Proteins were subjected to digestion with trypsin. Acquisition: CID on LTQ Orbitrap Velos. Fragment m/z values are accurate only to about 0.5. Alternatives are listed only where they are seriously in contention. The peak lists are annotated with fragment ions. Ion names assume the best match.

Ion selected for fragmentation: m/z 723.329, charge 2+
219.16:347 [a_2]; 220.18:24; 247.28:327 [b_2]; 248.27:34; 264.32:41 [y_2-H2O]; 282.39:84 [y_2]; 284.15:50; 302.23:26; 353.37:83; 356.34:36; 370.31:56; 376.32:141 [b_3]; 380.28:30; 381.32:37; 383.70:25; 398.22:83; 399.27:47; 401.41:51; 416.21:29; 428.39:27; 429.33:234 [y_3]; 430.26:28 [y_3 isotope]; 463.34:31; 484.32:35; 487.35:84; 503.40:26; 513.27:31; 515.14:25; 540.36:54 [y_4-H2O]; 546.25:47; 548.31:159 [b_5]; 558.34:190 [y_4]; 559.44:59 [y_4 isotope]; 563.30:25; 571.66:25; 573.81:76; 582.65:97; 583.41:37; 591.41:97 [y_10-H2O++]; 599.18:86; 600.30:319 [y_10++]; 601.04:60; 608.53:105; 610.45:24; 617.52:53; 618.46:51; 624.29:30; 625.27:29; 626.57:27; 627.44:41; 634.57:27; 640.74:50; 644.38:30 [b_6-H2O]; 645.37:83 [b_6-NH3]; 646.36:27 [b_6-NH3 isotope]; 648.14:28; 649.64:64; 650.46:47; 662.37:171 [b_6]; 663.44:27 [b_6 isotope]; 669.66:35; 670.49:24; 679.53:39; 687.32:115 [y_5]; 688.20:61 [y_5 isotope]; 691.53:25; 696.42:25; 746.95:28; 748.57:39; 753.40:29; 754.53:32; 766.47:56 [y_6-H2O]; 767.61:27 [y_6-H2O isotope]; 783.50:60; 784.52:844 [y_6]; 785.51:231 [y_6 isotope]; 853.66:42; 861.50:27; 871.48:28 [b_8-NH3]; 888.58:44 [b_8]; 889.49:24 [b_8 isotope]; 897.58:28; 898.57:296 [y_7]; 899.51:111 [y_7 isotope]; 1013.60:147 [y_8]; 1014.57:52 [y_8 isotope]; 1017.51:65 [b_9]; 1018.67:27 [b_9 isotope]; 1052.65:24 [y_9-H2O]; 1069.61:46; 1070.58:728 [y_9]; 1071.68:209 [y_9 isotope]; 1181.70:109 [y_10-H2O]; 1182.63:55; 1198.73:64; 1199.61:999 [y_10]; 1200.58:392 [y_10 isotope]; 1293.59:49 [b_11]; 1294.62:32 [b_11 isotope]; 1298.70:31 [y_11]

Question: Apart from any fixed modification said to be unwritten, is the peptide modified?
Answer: Yes. Modification entry: a heavy SILAC label on K12.

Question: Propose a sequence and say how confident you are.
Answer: {"FVEGDNPEEFEK(+6.02)": "high, 99%"}

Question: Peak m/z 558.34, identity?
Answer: m/z: 558.34 | Ion: y_4 | Description: the last 4 residues (EFEK), charge 1+

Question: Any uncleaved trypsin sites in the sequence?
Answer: No missed sites.

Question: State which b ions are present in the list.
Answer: b2, b3, b5, b6, b8, b9 and b11.